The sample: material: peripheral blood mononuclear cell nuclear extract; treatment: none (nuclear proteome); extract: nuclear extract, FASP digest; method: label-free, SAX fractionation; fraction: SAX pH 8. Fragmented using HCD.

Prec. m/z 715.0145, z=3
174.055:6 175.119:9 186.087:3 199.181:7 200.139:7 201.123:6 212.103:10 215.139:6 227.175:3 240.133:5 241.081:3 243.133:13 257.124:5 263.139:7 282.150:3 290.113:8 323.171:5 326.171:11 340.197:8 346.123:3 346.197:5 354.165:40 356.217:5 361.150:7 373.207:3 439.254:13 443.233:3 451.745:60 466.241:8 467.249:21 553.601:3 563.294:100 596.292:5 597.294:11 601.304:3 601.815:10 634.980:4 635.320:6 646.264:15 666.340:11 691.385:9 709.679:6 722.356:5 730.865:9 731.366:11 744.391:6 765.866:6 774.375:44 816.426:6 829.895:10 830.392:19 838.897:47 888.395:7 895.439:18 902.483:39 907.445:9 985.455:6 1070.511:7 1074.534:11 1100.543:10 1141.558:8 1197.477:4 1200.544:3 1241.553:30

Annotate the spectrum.
175.12 y(1) +R, 466.24 y(4) +SGF, 563.29 y(5) +P, 282.15 y(5)^2+, 691.39 y(6) +K, 346.20 y(6)^2+, 902.48 y(8) +PN, 451.75 y(8)^2+, 1074.53 y(10) +GD, 601.82 y(11)^2+ +K, 666.34 y(12)^2+ +E, 730.87 y(13)^2+ +E, 774.38 y(14)^2+ +S, 838.90 y(15)^2+ +E, 895.44 y(16)^2+ +L, 597.29 y(16)^3+, 241.08 b(2) +[Gln->pyro-Glu]-QE, 354.17 b(3) +I, 467.25 b(4) +L, 596.29 b(5) +E, 1241.55 b(11), 443.23 y(8)-NH3^2+, 765.87 y(14)-NH3^2+, 829.90 y(15)-H2O^2+, 830.39 b(15)-H2O^2+, 326.17 a(3), 439.25 a(4), 199.18 internal-IL-CO, 212.10 internal-PN, 215.14 internal-EI-CO, 227.18 internal-IL, 243.13 internal-EI, 340.20 internal-PNK, 346.12 internal-ESE, 356.22 internal-EIL, 731.37 y(13)^2+ isotope

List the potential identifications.
[Gln->pyro-Glu]-QEILESEEKGDPNKPSGFR (firm, 99%)